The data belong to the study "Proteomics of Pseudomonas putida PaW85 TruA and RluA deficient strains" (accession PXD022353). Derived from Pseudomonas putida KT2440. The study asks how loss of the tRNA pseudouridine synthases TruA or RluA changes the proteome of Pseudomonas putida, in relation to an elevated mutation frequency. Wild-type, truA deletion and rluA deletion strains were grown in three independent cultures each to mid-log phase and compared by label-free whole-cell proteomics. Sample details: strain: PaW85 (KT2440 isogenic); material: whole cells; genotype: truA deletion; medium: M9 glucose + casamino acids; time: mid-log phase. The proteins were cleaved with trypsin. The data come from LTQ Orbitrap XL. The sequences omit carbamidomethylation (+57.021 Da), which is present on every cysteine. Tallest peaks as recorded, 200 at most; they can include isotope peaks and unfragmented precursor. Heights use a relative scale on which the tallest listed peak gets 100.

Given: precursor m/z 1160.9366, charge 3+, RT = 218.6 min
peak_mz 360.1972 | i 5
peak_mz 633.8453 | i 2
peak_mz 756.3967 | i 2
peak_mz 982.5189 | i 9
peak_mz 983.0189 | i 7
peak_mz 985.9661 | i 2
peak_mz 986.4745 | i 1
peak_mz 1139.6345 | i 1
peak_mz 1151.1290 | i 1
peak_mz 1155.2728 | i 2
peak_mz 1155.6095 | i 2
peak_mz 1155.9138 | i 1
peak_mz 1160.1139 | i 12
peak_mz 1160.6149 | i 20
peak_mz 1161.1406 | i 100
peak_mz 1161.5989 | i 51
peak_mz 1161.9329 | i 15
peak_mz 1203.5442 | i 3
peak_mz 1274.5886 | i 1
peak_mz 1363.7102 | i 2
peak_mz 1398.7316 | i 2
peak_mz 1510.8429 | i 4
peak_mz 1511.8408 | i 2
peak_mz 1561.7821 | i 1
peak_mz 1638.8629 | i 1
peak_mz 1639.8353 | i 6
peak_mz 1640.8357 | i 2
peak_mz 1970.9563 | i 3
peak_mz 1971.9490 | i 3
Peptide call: RISAAAADSGIGLTLLPVLYSHAGFGGQAPNDGQR, toss-up
Fragment assignments:
360.20 y3
633.85 b14-H2O^2
756.40 b8
985.97 y19^2
986.47 y19^2 isotope
1139.63 b23^2
1155.27 precursor-NH3^3
1155.61 precursor-NH3^3 isotope
1203.54 y12
1274.59 y13
1510.84 b16
1511.84 b16 isotope
1970.96 y19
1971.95 y19 isotope